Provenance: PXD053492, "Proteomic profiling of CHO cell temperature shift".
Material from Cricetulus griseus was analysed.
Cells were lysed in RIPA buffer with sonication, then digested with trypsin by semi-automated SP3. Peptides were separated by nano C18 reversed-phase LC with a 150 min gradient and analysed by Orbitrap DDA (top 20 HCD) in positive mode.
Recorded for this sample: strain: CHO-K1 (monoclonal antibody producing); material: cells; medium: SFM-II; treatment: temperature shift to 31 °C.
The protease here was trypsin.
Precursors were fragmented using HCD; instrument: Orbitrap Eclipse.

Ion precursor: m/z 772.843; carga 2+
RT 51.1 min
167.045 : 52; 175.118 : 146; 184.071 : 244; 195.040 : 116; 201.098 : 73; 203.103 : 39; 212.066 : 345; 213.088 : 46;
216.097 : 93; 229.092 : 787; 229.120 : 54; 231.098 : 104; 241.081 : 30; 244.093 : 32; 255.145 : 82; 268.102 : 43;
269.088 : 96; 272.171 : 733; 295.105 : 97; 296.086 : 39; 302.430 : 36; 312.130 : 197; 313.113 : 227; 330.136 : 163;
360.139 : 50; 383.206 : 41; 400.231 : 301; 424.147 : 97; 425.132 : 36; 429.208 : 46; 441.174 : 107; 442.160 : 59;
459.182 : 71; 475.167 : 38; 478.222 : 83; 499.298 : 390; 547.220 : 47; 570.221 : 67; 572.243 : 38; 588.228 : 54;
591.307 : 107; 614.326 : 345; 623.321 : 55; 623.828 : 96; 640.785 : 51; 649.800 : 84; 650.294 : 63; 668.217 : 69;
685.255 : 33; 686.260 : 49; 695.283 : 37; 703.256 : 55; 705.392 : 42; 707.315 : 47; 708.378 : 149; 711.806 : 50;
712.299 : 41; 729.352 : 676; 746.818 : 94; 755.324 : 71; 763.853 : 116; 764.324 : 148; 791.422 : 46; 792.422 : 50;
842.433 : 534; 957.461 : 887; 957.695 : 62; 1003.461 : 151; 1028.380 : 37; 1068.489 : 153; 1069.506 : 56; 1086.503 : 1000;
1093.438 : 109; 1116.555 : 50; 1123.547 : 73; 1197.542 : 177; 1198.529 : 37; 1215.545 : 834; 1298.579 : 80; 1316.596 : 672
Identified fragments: {"y1": 175.118, "y2": 272.171, "y3": 400.231, "y4": 499.298, "y5": 614.326, "y6": 729.352, "y7": 842.433, "y8": 957.461, "y9": 1086.503, "y10": 1215.545, "y11": 1316.596, "b2": 229.092, "b3": 330.136, "b4": 459.182, "b5": 588.228, "b6": 703.256, "y2-NH3": 255.145, "y3-NH3": 383.206, "y9-H2O": 1068.489, "y10-H2O": 1197.542, "y10-NH3": 1198.529, "y11-H2O": 1298.579, "y11-H2O++": 649.800, "y11-NH3++": 650.294, "y12-NH3++": 707.315, "b2-NH3": 212.066, "b3-H2O": 312.130, "b3-NH3": 313.113, "b4-H2O": 441.174, "b4-NH3": 442.160, "b5-H2O": 570.221, "b9-H2O": 1028.380, "a2": 201.098, "precursor-NH3++": 764.324, "internal-TE-CO": 203.103, "internal-TE-H2O": 213.088, "internal-NT": 216.097, "internal-DL": 229.120, "internal-TE": 231.098, "internal-TEE": 360.139, "internal-TEED": 475.167}
First choice: NNTEEDLDDVQPR
Conf.: 99%
Mods: none
Molecular formula: C61H97N19O28
Share of listed intensity explained: 78%
Precursor neutral mass: 1543.671 Da